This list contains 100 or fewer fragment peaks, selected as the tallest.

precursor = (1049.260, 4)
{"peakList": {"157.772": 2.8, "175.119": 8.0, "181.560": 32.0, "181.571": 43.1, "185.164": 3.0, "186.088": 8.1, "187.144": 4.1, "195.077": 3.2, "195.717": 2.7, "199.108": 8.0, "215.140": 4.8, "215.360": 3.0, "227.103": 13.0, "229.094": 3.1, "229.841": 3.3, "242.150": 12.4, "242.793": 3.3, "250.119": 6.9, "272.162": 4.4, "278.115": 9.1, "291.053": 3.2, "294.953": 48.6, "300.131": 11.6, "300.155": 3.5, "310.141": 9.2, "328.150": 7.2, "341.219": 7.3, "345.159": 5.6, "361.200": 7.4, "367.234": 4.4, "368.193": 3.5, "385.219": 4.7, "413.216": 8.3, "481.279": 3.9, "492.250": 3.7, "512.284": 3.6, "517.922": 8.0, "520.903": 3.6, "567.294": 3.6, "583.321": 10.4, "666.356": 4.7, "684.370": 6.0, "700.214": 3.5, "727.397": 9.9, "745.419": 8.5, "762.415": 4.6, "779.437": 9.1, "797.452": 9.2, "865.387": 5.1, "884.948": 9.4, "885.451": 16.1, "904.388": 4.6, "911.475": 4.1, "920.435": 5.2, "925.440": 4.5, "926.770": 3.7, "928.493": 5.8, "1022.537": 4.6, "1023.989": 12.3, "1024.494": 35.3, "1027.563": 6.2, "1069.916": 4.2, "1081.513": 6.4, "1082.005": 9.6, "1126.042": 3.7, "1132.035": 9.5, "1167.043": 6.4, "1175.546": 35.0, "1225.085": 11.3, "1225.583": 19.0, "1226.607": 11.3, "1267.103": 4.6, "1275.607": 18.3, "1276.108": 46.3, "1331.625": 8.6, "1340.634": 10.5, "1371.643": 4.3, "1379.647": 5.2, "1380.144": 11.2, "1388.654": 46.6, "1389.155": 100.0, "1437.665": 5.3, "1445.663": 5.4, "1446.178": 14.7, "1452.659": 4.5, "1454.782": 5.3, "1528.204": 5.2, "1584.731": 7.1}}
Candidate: ANNIK(ac)TIMVNYNPETVSTDYDEADRLYFETINLER
Probability: 0.99
PTMs: acetylation on K5
Chemical formula: C183H281N47O64S
Backbone bonds with an ion: 20 of 34
Protein match: Multifunctional protein URA2 (URA2, P07259)
Protein's organism: Saccharomyces cerevisiae
Measured neutral mass: 4193.011 Da
Peak annotations:
175.119  y1
186.088  b2
300.131  b3
310.141  internal-PET-H2O
328.150  internal-PET
341.219  internal-INL
345.159  internal-MVN
385.219  a4
413.216  b4
512.284  internal-NNIK(ac)
583.321  b5
666.356  b6-H2O
684.370  b6
727.397  y11++
745.419  y6
779.437  b7-H2O
797.452  b7
884.948  y14++
885.451  y14++ isotope
911.475  b8-NH3
928.493  b8
1023.989  y16++
1027.563  b9
1081.513  y17++
1082.005  y17++ isotope
1132.035  y18++
1167.043  y19-NH3++
1175.546  y19++
1225.085  y20++
1225.583  y20++ isotope
1267.103  y21-NH3++
1275.607  y21++
1276.108  y21++ isotope
1331.625  y22-NH3++
1340.634  b34+++
1379.647  y23-H2O++
1380.144  y23-NH3++
1388.654  y23++
1389.155  y23++ isotope
1445.663  y24++

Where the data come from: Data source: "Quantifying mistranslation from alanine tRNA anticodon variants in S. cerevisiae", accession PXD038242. This one is from Saccharomyces cerevisiae. The sample: material: cells; medium: medium lacking leucine and uracil. Protease: trypsin. Recorded with HCD fragmentation (instrument: Orbitrap Eclipse).